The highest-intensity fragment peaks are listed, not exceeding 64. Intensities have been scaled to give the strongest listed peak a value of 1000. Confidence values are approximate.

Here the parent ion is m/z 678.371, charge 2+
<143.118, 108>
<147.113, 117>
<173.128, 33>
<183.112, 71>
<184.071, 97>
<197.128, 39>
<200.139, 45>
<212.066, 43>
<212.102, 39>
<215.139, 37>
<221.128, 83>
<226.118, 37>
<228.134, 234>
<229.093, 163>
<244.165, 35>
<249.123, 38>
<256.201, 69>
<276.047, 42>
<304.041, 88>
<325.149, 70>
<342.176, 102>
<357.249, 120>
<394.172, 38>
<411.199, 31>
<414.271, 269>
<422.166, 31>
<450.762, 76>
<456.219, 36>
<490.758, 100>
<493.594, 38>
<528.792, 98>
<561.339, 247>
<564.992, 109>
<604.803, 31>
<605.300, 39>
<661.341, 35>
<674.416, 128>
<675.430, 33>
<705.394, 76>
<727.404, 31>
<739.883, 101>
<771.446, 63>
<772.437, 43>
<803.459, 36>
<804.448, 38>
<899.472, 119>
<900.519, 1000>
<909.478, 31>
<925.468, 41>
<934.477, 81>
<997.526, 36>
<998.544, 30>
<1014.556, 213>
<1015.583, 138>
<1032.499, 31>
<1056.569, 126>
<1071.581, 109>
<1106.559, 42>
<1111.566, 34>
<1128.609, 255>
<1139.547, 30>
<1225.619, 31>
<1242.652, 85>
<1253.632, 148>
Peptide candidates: {"INNNPEIFGPLK": "99%"}
Molecular formula: C62H98N16O18 | Intensity explained: 55% | Bonds covered: 10 of 11 | From protein: RNA-binding protein 28 (RBM28, Q9NW13) | Protein positions: 560-571 | Measured neutral mass: 1354.727 Da | Residues whose order the peaks leave open: P10-L11
Annotated peaks: 147.11 -> y1; 357.25 -> y3; 414.27 -> y4; 561.34 -> y5; 674.42 -> y6; 803.46 -> y7; 900.52 -> y8; 450.76 -> y8^2; 1014.56 -> y9; 1128.61 -> y10; 1242.65 -> y11; 228.13 -> b2; 342.18 -> b3; 456.22 -> b4; 997.53 -> y9-17; 1225.62 -> y11-17; 325.15 -> b3-17; 200.14 -> a2; 212.10 -> internal NP; 229.09 -> internal NN

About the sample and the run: The sample was sourced from Homo sapiens. MS2 fragmentation method: HCD.